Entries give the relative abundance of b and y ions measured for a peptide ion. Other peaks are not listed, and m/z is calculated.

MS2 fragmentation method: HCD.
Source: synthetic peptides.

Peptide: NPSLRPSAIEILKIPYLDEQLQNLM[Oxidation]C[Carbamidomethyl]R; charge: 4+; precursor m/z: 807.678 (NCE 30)
175.1190 | 160 "y1"
212.1030 | 70 "b2"
335.1496 | 230 "y2"
419.1889 | 110 "y6^2"
468.7667 | 70 "b9^2"
475.7310 | 90 "y7^2"
482.1850 | 400 "y3"
533.2880 | 350 "b10^2"
568.3202 | 80 "b5"
589.8300 | 240 "b11^2"
595.2690 | 320 "y4"
598.3488 | 30 "b16^3"
646.3721 | 120 "b12^2"
674.3859 | 30 "b18^3"
709.3120 | 830 "y5"
710.4196 | 80 "b13^2"
717.4000 | 110 "b19^3"
766.9616 | 550 "b14^2"
797.7809 | 30 "b21^3"
815.4880 | 30 "b15^2"
823.4421 | 120 "b8"
837.3705 | 1000 "y6"
887.4644 | 120 "y22^3"
897.0197 | 200 "b16^2"
936.5261 | 170 "b9"
950.4547 | 390 "y7"
953.5616 | 250 "b17^2"
1011.0751 | 500 "b18^2"
1065.5687 | 300 "b10"
1075.5964 | 270 "b19^2"
1078.5132 | 40 "y8"
1139.6257 | 300 "b20^2"
1178.6528 | 190 "b11"
1196.1677 | 40 "b21^2"
1291.7368 | 270 "b12"
1532.9159 | 110 "b14"

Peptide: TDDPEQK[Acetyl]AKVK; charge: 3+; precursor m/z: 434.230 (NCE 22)
147.1128 | 30 "y1"
217.0819 | 250 "b2"
246.1812 | 20 "y2"
332.1089 | 120 "b3"
372.2423 | 20 "y6^2"
374.2762 | 10 "y3"
436.7636 | 30 "y7^2"
445.3133 | 30 "y4"
485.2900 | 930 "y8^2"
542.8035 | 1000 "y9^2"
558.2042 | 10 "b5"
600.3170 | 550 "y10^2"
615.4188 | 30 "y5"
743.4774 | 30 "y6"
872.5200 | 10 "y7"

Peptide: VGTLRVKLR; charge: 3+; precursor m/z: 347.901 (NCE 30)
157.0972 | 10 "b2"
175.1190 | 70 "y1"
392.7794 | 30 "y6^2"
416.2980 | 10 "y3"
443.3033 | 120 "y7^2"
471.8140 | 1000 "y8^2"
515.3664 | 30 "y4"

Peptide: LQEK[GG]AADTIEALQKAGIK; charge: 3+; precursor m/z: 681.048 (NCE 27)
147.1128 | 110 "y1"
159.1128 | 10 "y3^2"
242.1499 | 490 "b2"
260.1969 | 20 "y2"
317.2183 | 60 "y3"
371.1925 | 90 "b3"
379.2502 | 30 "y7^2"
388.2554 | 100 "y4"
414.7687 | 100 "y8^2"
435.7194 | 20 "b7^2"
479.2900 | 130 "y9^2"
486.2433 | 90 "b8^2"
516.3504 | 120 "y5"
535.8320 | 60 "y10^2"
542.7853 | 30 "b9^2"
586.3559 | 90 "y11^2"
607.3066 | 70 "b10^2"
613.3304 | 80 "b4"
642.8251 | 50 "b11^2"
643.8694 | 50 "y12^2"
644.4090 | 230 "y6"
679.3879 | 170 "y13^2"
684.3675 | 50 "b5"
714.9065 | 380 "y14^2"
755.4046 | 50 "b6"
757.4930 | 220 "y7"
763.3965 | 20 "b13^2"
827.4440 | 40 "b14^2"
828.5302 | 320 "y8"
835.9754 | 360 "y15^2"
862.9625 | 30 "b15^2"
870.4316 | 50 "b7"
891.4733 | 360 "b16^2"
900.4967 | 1000 "y16^2"
948.0153 | 50 "b17^2"
957.5728 | 450 "y9"
964.5260 | 60 "y17^2"
971.4792 | 160 "b8"
1070.6569 | 60 "y10"
1084.5634 | 40 "b9"
1171.7045 | 50 "y11"
1213.6060 | 20 "b10"
1284.6431 | 40 "b11"
1286.7314 | 20 "y12"
1357.7686 | 40 "y13"
1428.8057 | 50 "y14"